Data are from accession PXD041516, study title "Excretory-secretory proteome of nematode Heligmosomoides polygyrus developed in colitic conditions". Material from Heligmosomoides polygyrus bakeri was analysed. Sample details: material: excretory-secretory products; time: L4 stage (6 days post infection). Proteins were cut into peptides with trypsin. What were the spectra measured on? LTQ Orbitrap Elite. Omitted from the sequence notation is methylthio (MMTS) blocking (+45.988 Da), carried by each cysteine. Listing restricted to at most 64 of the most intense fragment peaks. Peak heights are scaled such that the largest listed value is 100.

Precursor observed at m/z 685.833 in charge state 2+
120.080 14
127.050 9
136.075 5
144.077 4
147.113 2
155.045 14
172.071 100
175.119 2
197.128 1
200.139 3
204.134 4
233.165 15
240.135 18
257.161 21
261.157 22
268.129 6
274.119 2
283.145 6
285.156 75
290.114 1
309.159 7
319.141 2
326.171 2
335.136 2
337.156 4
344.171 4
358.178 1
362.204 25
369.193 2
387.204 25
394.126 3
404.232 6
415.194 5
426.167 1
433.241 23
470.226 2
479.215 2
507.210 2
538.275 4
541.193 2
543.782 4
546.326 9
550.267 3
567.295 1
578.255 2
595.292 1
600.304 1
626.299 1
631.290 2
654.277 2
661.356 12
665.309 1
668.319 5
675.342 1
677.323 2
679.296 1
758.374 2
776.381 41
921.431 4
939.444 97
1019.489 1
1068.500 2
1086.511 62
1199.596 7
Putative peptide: GNLFYDDIATGGK
Conf.: confident
Other possibilities: n/a
Modified residues: none
Calculated mass: 1369.6514 Da
Intensity explained: 81%
Backbone bonds with an ion: 11 of 12
From protein: 4-hydroxyphenylpyruvate dioxygenase (HPBE_LOCUS8849, A0A183FN18)
Residues: 364-376
Protein's organism: Heligmosomoides polygyrus
Observed mass: 1369.651 Da
Order not fixed by the main ion series: G1-N2
Fragment matches:
120.080 14 "immonium F"
127.050 9 "?"
136.075 5 "immonium Y"
144.077 4 "a2"
147.113 2 "y1"
155.045 14 "b2-NH3"
172.071 100 "b2"
175.119 2 "?"
197.128 1 "?"
200.139 3 "?"
204.134 4 "y2"
233.165 15 "?"
240.135 18 "?"
257.161 21 "a3"
261.157 22 "y3"
268.129 6 "b3-NH3"
274.119 2 "?"
283.145 6 "?"
285.156 75 "b3"
290.114 1 "?"
309.159 7 "?"
319.141 2 "?"
326.171 2 "?"
335.136 2 "?"
337.156 4 "?"
344.171 4 "?"
358.178 1 "?"
362.204 25 "y4"
369.193 2 "?"
387.204 25 "?"
394.126 3 "int YDD"
404.232 6 "?"
415.194 5 "b4-NH3"
426.167 1 "int FYD"
433.241 23 "y5"
470.226 2 "y9²⁺"
479.215 2 "?"
507.210 2 "int YDDI"
538.275 4 "?"
541.193 2 "int FYDD"
543.782 4 "?"
546.326 9 "y6"
550.267 3 "?"
567.295 1 "a5"
578.255 2 "b5-NH3"
595.292 1 "b5"
600.304 1 "y11²⁺"
626.299 1 "?"
631.290 2 "?"
654.277 2 "?"
661.356 12 "y7"
665.309 1 "?"
668.319 5 "?"
675.342 1 "?"
677.323 2 "parent-NH3²⁺"
679.296 1 "?"
758.374 2 "y8-H2O"
776.381 41 "y8"
921.431 4 "y9-H2O"
939.444 97 "y9"
1019.489 1 "?"
1068.500 2 "y10-H2O"
1086.511 62 "y10"
1199.596 7 "y11"